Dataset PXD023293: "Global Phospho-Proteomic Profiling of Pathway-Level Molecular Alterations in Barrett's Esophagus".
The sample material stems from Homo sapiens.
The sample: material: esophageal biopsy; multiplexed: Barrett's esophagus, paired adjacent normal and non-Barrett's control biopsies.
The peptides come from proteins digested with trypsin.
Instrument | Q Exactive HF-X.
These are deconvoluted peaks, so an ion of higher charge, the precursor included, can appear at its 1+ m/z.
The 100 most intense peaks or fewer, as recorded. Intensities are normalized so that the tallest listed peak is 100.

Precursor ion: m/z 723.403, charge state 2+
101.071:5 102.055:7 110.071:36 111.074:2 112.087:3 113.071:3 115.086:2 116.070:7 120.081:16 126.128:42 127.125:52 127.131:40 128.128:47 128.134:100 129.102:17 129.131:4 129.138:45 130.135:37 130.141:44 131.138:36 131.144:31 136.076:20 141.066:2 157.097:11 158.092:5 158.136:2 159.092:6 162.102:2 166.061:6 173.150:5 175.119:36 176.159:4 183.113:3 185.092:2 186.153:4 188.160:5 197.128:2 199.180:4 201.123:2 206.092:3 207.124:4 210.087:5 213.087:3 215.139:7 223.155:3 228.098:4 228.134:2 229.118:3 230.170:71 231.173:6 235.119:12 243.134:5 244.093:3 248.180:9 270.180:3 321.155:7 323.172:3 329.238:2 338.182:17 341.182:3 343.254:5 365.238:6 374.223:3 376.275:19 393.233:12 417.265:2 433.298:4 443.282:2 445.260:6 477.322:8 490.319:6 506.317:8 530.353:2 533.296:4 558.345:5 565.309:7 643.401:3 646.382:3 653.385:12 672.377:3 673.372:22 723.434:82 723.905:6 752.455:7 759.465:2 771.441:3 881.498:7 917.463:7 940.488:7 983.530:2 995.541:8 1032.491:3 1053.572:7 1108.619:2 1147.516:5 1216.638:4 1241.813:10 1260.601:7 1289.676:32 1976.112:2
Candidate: [TMT6plex]-YIFVENLYR
Confidence: 99%
Competing matches: -
Mods: a TMT 6/10/11-plex tag on the N-terminus
Molecular formula: C67[13C]4H105N14[15N]O17
Matched intensity: 62%
Backbone bonds with an ion: 8 of 8
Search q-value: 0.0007
Species: Homo sapiens
Peaks accounted for: imm E at 102.055, imm R-NH3 at 112.087, imm F at 120.081, tag reporter at 126.128, tag reporter at 127.125, tag reporter at 127.131, tag reporter at 128.128, tag reporter at 128.134, tag reporter at 129.131, tag reporter at 129.138, tag reporter at 130.135, tag reporter at 130.141, tag reporter at 131.138, tag reporter at 131.144, imm Y at 136.076, y1-NH3+ at 158.092, y1+ at 175.119, cleaved tag at 230.170, cleaved tag isotope at 231.173, y2-NH3+ at 321.155, y2+ at 338.182, a1+ at 365.238, b1+ at 393.233, b2+ at 506.317, y4+ at 565.309, b3+ at 653.385, b4+ at 752.455, b5+ at 881.498, y7+ at 940.488, b6+ at 995.541, y8+ at 1053.572, b7+ at 1108.619